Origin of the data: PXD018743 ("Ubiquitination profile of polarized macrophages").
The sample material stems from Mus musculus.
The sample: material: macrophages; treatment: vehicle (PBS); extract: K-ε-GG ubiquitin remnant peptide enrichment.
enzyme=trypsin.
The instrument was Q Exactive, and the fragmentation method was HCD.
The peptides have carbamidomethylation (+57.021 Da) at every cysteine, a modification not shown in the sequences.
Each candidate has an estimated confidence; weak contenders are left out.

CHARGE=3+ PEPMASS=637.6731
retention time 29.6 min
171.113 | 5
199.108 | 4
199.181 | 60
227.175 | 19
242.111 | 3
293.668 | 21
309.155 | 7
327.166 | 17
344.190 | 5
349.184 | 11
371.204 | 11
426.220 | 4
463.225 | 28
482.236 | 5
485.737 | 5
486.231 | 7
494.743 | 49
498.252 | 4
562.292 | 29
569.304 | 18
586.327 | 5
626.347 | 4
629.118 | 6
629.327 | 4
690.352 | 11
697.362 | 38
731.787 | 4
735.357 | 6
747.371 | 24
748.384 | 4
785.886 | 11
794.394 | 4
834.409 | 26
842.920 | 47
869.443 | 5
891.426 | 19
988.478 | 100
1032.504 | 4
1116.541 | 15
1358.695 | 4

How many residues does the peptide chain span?
Residues: 17.

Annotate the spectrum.
y3 = 349.18 | y4 = 463.23 | y5 = 562.29 | y6 = 690.35 | y7 = 747.37 | y8 = 834.41 | y9 = 891.43 | y10 = 988.48 | y10^2+ = 494.74 | y11 = 1116.54 | y14^2+ = 794.39 | y15^2+ = 842.92 | b2 = 227.18 | y10-18^2+ = 485.74 | y10-17^2+ = 486.23 | y13-17^2+ = 735.36 | y14-17^2+ = 785.89 | a2 = 199.18 | int PT-28 = 171.11 | int PT = 199.11 | int PGS = 242.11 | int PTQ-18 = 309.16 | int PTQ = 327.17 | int QK(gg) = 371.20 | int PTQK(gg) = 569.30 | int PTQK(gg)Q = 697.36

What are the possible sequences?
LLPTQK(gg)QPGSGQVNSSR
Est. probability: 0.99

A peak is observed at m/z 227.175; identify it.
The peak at m/z 227.175 is b2: the first 2 residues (LL), charge 1+.

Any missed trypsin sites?
None present.

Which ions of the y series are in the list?
y3, y4, y5, y6, y7, y8, y9, y10, y11, y14 and y15.

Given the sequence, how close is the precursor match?
By calculation the m/z is 637.6729, which means an error of +0.3 ppm.